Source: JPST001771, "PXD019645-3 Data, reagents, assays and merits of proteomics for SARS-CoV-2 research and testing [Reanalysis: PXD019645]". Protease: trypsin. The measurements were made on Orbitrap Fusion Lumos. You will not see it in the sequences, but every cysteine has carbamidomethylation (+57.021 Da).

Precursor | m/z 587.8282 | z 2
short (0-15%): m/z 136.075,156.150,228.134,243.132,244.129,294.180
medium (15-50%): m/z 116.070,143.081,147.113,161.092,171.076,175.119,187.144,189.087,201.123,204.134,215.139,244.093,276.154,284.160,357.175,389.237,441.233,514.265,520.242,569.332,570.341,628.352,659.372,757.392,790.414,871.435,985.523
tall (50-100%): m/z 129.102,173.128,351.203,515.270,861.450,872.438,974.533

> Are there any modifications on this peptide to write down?
None.

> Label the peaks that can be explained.
147.11,y1 +K
659.37,y6
790.41,y7 +M
861.45,y8 +A
974.53,y9 +I
201.12,b2 +TV
129.10,y1-H2O
173.13,a2

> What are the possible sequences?
  TVIAMNGIEVK 0.99

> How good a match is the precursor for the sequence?
m/z calculated: 587.8286. Resulting error: -0.8 ppm.

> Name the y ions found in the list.
y1, y6, y7, y8 and y9.

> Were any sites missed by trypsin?
There are none.